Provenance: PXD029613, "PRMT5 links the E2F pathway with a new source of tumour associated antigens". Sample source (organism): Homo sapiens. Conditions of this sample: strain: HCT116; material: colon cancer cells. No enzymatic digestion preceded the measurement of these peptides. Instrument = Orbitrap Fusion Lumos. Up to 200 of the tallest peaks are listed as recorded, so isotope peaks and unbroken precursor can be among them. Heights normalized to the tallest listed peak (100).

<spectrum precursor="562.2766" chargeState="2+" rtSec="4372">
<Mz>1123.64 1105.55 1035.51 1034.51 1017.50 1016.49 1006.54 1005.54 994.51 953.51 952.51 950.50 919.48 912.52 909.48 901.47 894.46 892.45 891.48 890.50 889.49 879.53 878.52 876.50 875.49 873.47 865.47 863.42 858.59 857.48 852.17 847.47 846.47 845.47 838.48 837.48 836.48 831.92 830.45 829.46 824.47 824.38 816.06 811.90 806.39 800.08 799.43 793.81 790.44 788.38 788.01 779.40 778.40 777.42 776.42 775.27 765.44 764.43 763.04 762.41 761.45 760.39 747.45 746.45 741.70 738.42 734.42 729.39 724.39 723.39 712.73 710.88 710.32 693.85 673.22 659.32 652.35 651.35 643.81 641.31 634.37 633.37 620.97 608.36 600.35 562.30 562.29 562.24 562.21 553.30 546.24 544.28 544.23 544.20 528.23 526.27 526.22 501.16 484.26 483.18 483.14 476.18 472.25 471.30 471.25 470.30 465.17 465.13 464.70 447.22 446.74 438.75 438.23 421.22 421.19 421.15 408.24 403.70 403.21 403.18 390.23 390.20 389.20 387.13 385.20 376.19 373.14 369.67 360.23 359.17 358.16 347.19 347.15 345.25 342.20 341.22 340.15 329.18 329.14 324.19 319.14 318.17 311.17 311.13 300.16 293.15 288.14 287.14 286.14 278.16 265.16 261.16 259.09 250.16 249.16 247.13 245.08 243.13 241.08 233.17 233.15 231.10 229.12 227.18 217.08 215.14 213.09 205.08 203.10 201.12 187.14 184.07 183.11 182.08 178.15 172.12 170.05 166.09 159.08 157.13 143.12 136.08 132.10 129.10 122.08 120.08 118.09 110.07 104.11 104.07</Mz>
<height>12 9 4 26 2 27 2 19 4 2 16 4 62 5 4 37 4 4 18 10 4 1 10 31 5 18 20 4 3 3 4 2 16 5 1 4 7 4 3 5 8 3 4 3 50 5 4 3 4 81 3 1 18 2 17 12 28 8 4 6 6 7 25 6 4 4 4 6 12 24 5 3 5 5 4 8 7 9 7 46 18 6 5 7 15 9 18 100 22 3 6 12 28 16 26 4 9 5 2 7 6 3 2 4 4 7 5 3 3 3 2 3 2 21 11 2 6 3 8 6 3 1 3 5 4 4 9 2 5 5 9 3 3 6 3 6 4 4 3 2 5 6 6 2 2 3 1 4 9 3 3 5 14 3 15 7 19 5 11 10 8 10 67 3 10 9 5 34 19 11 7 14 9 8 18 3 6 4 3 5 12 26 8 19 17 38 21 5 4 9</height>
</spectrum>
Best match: EEMRLFLDA
Certainty: very high
Chemical formula: C49H78N12O16S; Precursor mass error: +0.6 ppm; Share of listed intensity explained: 29%; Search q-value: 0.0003; Species: Homo sapiens; Order not fixed by the main ion series: none
Fragment assignments:
- b6-H2O, 788.38
- b7, 919.48
- b6, 806.39
- b5-H2O, 641.31
- imm. F, 120.08
- b7-H2O, 901.47
- y2, 205.08
- b8-H2O, 1016.49
- b8, 1034.51
- b4-H2O, 528.23
- y7, 865.47
- a6, 778.40
- a7, 891.48
- b2, 259.09
- b2-H2O, 241.08
- a2, 231.10
- b5, 659.32
- y3, 318.17
- b4, 546.24
- y6, 734.42
- y8, 994.51
- internal-FLD, 376.19
- b8 isotope, 1035.51
- b6^2+, 403.70
- y3-H2O, 300.16
- b8-H2O isotope, 1017.50
- a6 isotope, 779.40
Apparently also in the isolation window: DEILIRDTF (2+), giving y1 166.09, b2 245.08, b3 358.16, b4 471.25, y5 651.35, y6 764.43